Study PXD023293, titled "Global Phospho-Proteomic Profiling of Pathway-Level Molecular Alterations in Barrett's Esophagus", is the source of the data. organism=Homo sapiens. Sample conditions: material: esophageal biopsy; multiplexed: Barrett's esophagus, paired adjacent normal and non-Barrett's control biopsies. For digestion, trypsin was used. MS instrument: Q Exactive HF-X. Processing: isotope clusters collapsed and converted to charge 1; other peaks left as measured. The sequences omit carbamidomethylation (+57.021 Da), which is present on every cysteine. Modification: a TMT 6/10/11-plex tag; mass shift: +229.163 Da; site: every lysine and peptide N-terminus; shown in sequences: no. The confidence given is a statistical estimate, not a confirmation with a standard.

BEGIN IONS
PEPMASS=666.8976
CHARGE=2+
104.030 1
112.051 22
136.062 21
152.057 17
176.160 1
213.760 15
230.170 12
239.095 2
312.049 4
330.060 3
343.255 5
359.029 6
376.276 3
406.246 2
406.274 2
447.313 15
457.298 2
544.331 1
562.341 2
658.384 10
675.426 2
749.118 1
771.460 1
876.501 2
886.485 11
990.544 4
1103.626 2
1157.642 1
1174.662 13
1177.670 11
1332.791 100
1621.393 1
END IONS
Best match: LNSNLDAK
Chance of being right: 99%
Could also be: none
Intensity explained: 55%
Cleavages seen: 7 of 7
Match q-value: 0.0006
From protein: Envoplakin (EVPL, Q92817)
Location: 352-359
Marked peaks:
| m/z | ion |
|---|---|
| 230.17 | intact tag |
| 343.26 | b1 |
| 376.28 | y1 |
| 447.31 | y2 |
| 457.30 | b2 |
| 544.33 | b3 |
| 562.34 | y3 |
| 675.43 | y4 |
| 771.46 | b5 |
| 876.50 | y6 |
| 886.49 | b6 |
| 990.54 | y7 |
| 1332.79 | parent |